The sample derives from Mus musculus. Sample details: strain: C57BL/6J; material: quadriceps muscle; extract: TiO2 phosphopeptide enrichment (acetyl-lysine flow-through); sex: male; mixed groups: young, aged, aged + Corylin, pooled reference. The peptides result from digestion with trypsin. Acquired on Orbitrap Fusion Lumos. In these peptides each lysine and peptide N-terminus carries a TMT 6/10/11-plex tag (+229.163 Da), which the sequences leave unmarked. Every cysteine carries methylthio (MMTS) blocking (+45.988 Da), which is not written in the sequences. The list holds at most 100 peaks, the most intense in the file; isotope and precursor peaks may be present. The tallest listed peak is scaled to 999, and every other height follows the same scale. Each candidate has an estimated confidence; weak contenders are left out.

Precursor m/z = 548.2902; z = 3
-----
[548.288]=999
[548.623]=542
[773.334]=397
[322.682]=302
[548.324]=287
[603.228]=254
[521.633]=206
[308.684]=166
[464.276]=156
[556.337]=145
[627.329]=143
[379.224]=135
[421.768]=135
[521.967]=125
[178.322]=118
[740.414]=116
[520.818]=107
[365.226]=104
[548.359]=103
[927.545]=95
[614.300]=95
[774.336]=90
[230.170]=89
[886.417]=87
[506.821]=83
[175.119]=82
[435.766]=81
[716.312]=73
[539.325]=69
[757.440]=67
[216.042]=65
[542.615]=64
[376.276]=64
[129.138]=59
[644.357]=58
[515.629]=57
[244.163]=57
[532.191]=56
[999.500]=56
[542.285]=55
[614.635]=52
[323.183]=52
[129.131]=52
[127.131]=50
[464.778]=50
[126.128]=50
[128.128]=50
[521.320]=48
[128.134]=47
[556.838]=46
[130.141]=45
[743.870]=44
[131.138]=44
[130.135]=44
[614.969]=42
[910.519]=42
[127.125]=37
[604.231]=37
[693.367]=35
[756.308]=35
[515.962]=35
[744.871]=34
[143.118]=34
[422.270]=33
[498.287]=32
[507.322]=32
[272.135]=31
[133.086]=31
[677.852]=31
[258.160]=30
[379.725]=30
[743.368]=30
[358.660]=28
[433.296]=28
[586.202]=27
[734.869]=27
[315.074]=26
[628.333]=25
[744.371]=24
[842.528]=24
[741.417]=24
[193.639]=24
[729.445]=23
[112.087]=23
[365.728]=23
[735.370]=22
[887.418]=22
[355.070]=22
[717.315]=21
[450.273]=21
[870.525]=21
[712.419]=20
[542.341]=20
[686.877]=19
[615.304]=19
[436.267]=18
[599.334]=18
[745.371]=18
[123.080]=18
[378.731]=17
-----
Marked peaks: imm. R-NH3 112.087; tag reporter 126.128; tag reporter 127.125; tag reporter 127.131; tag reporter 128.128; tag reporter 128.134; tag reporter 129.131; tag reporter 129.138; tag reporter 130.135; tag reporter 130.141; tag reporter 131.138; y1 175.119; b1²⁺ 193.639; imm. Y(ph) 216.042; tag ion 230.170; b2²⁺ 258.160; y2-NH3 272.135; internal-AY[Phospho] 315.074; b3²⁺ 322.682; b3²⁺+i 323.183; y5²⁺ 358.660; b4²⁺ 379.224; b4²⁺+i 379.725; b5²⁺ 435.766; b5²⁺+i 436.267; b6²⁺ 464.276; b6²⁺+i 464.778; b2-NH3 498.287; precursor-H3PO4³⁺ 515.629; precursor-H3PO4³⁺+i 515.962; b7²⁺ 520.818; b7²⁺+i 521.320; y3 532.191; precursor-H2O³⁺ 542.285; precursor-NH3³⁺ 542.615; precursor³⁺ 548.288; precursor³⁺+i 548.623; b8²⁺ 556.337; b8²⁺+i 556.838; y4-NH3 586.202; y4 603.228; y4+i 604.231; b3-NH3 627.329; b3-NH3+i 628.333; b3 644.357; b9²⁺ 677.852; y5 716.312; y5+i 717.315; a4 729.445; b10²⁺ 734.869; b10²⁺+i 735.370; b4-NH3 740.414; b4-NH3+i 741.417; y6-NH3 756.308; b4 757.440; y6 773.334; y6+i 774.336; a5 842.528; b5 870.525; y7 886.417; y7+i 887.418; b6-NH3 910.519; b6 927.545; y8 999.500
Peptide call: REELIGIAY[Phospho]NR
Estimated probability: 0.99
Close rivals: none found
Molecular formula: C66[13C]4H117N19[15N]O23P
Mass error: +2.7 ppm
Backbone bonds with an ion: 10 of 10
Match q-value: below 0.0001
Protein's organism: Mus musculus
Measured neutral mass: 1641.849 Da